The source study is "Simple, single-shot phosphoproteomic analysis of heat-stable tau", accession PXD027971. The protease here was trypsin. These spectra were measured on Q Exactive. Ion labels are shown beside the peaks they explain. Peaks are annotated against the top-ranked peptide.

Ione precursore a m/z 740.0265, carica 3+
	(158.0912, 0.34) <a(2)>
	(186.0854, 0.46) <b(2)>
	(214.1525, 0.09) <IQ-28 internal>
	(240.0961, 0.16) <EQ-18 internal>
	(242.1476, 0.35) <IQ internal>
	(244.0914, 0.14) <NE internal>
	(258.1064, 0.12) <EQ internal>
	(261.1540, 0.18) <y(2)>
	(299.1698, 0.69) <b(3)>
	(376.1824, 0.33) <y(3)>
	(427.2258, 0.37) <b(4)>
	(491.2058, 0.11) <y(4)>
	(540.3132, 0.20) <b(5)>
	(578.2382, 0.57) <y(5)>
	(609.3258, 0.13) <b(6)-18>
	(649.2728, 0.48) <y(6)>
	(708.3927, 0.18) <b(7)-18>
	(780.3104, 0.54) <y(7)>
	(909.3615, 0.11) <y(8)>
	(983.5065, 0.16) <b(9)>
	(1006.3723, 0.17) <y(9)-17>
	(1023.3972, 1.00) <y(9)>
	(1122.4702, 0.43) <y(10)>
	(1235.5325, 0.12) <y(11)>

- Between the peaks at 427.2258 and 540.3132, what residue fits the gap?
  A gap of 113.0874 fits leucine or isoleucine (L/I), residue mass 113.0841.

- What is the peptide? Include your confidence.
  1) NAIQLSVEQLVNEMASDDNK	99%